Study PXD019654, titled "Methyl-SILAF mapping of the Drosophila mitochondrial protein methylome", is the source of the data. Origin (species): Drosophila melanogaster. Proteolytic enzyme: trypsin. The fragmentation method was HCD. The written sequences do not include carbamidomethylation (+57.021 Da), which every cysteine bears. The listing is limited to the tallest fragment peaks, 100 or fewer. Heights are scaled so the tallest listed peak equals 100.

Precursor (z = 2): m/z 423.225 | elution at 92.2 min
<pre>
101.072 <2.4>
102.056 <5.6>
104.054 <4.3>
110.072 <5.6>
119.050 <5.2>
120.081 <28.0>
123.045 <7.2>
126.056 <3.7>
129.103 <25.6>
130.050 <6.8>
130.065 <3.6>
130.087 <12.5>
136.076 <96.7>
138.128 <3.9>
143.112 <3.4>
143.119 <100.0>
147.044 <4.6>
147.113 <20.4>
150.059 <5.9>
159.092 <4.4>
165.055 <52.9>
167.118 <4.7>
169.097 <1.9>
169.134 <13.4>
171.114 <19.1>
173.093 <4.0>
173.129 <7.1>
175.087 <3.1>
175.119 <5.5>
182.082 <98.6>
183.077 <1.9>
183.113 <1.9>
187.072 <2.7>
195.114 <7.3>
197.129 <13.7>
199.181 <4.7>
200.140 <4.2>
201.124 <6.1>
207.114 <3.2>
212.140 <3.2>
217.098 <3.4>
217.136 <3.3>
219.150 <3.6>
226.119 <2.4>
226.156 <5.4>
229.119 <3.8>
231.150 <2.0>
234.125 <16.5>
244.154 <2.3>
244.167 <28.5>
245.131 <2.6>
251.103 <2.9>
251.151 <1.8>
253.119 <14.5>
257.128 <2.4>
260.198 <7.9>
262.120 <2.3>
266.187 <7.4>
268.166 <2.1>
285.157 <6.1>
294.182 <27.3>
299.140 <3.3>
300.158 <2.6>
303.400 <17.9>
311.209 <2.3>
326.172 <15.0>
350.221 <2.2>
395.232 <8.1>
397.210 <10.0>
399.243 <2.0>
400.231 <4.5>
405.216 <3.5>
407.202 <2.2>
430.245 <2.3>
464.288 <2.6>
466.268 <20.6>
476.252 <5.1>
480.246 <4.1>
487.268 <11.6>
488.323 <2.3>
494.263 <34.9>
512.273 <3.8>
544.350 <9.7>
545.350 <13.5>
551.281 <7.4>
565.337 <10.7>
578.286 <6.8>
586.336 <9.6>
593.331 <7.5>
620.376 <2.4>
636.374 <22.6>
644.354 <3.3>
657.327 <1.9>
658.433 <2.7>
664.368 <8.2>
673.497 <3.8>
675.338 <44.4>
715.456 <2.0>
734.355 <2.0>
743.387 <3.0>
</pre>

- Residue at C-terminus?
  Residue: tyrosine (Y).

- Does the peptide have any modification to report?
  No, none to report.

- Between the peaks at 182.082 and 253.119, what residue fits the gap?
  With a residue mass of 71.037, alanine (A) matches the gap of 71.037.

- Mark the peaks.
  182.082 [y1 +Y] | 253.119 [y2 +A] | 578.286 [y5 +PVE] | 675.338 [y6 +P] | 171.114 [b2 +GL] | 268.166 [b3 +P] | 464.288 [b5 +PV] | 593.331 [b6 +E] | 664.368 [b7 +A] | 657.327 [y6-H2O] | 143.119 [a2] | 565.337 [a6] | 636.374 [a7] | 294.182 [internal PPV] | 300.158 [internal VEA] | 326.172 [internal PVE] | 397.210 [internal PVEA] | 494.263 [internal PPVEA] | 102.056 [imm E] | 136.076 [imm Y]

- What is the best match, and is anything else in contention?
  GLPPVEAY
Est. probability: 90%

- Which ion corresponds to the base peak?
  The signal at m/z 143.119 is annotated a2: the first 2 residues (GL), charge 1+, minus CO.